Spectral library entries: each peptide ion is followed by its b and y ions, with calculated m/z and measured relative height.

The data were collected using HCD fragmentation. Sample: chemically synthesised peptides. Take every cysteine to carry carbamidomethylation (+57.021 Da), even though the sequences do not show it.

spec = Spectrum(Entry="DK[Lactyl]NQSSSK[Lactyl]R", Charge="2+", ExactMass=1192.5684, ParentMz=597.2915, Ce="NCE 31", mass=[175.119, 316.150, 375.235, 430.193, 462.267, 510.236, 539.778, 549.299, 558.252, 636.331, 732.316, 764.390, 878.433], intensity=[52, 65, 7, 24, 19, 7, 3, 26, 6, 94, 3, 71, 100], label=["y1", "b2", "y2", "b3", "y3", "b8++", "y8++", "y4", "b4", "y5", "b6", "y6", "y7"])

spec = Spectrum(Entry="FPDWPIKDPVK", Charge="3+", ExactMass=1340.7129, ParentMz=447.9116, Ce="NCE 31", mass=[147.113, 245.128, 246.181, 293.682, 343.234, 350.224, 398.750, 458.261, 491.790, 500.250, 546.235, 548.777, 549.303, 586.356, 597.830, 643.287, 699.440, 756.372, 796.493, 982.572, 1097.599], intensity=[100, 17, 13, 2, 95, 7, 19, 18, 21, 17, 8, 7, 18, 28, 32, 1, 16, 6, 49, 14, 4], label=["y1", "b2", "y2", "y5++", "y3", "y6++", "y7++", "y4", "y8++", "b8++", "b4", "b9++", "y9++", "y5", "y10++", "b5", "y6", "b6", "y7", "y8", "y9"])

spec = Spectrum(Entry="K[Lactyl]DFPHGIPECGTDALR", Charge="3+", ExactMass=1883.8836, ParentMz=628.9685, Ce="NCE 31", mass=[175.119, 288.203, 316.150, 349.169, 359.240, 377.680, 434.222, 463.219, 474.267, 482.748, 547.269, 560.271, 575.315, 632.336, 697.330, 754.352, 763.833, 792.367, 855.893, 867.436, 921.409, 964.489, 1093.531, 1188.568], intensity=[83, 15, 40, 29, 46, 100, 12, 13, 33, 7, 2, 5, 31, 59, 10, 35, 3, 3, 1, 68, 3, 1, 13, 1], label=["y1", "y2", "b2", "b5++", "y3", "b6++", "b7++", "b3", "y4", "b8++", "b9++", "b4", "y5", "y6", "b5", "b6", "b13++", "y7", "b15++", "b7", "y8", "b8", "b9", "y11"])